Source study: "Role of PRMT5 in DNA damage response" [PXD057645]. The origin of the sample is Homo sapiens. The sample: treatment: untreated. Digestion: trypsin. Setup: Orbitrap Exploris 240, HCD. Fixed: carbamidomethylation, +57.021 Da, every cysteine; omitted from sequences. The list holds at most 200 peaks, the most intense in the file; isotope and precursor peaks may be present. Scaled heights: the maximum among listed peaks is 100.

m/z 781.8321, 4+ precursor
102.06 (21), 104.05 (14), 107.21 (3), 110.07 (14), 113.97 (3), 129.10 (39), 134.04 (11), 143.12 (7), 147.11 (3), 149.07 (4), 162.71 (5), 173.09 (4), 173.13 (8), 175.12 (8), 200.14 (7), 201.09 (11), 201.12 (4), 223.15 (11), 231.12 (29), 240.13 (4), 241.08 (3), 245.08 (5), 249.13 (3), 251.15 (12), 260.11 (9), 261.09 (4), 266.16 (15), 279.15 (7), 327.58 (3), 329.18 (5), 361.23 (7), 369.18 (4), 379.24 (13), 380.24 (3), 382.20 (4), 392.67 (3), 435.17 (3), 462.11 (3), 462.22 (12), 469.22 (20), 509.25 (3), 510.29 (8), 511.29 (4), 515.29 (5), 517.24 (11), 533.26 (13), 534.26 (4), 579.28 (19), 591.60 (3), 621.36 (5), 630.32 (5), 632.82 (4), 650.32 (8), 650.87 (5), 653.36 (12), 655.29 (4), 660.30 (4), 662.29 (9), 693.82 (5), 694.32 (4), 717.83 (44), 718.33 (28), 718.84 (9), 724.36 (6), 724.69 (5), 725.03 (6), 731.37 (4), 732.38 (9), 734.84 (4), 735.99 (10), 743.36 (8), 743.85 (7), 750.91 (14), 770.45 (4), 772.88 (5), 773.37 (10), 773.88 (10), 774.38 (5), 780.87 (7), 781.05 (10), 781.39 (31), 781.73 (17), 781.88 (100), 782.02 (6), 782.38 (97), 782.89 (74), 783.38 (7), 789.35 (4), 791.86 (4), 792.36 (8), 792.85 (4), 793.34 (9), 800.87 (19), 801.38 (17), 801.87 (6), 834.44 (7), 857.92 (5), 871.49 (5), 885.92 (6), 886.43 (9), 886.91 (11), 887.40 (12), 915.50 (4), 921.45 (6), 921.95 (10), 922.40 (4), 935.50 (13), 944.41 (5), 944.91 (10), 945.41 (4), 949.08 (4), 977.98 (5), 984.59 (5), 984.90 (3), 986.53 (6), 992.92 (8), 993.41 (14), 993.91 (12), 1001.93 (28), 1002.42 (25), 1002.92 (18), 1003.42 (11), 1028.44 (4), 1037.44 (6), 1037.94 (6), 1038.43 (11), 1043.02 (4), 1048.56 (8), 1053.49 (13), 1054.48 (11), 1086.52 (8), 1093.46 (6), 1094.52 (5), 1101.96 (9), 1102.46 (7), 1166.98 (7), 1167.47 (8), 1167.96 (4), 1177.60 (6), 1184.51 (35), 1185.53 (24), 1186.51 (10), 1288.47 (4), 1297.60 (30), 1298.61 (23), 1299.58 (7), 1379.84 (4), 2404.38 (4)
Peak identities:
m/z 134.04: y(1)
m/z 462.22: y(4)
m/z 533.26: y(5)
m/z 662.29: y(6)
m/z 793.34: y(7)
m/z 260.11: b(2)
m/z 693.82: b(11)++
m/z 743.36: b(12)++
m/z 800.87: b(13)++
m/z 886.91: b(15)++
m/z 591.60: b(15)+++
m/z 944.41: b(16)++
m/z 1001.93: b(17)++
m/z 1037.44: b(18)++
m/z 1101.96: b(19)++
m/z 245.08: y(2)-H2O
m/z 734.84: b(12)-NH3++
m/z 791.86: b(13)-H2O++
m/z 792.36: b(13)-NH3++
m/z 992.92: b(17)-H2O++
m/z 993.41: b(17)-NH3++
m/z 1028.44: b(18)-H2O++
m/z 1093.46: b(19)-NH3++
m/z 329.18: internal EAK
m/z 102.06: imm E
m/z 104.05: imm M
m/z 534.26: y(5) M+1
m/z 694.32: b(11)++ M+1
m/z 743.85: b(12)++ M+1
m/z 801.38: b(13)++ M+1
m/z 801.87: b(13)++ M+2
m/z 944.91: b(16)++ M+1
m/z 945.41: b(16)++ M+2
m/z 993.91: b(17)-NH3++ M+1
m/z 1002.42: b(17)++ M+1
m/z 1002.92: b(17)++ M+2
m/z 1003.42: b(17)++ M+3
m/z 1037.94: b(18)++ M+1
m/z 1038.43: b(18)++ M+2
m/z 1102.46: b(19)++ M+1
Rank 1: QMERLERENAEVDGDDDAEEMEAKAED
P(correct): 99%
Modifications: none | Precursor error: +3.6 ppm | Matched intensity: 24% | Protein match: Eukaryotic translation initiation factor 2 subunit 1 (EIF2S1, P05198) | Position in protein: 289-315 | Species: Homo sapiens | Observed mass: 3123.299 Da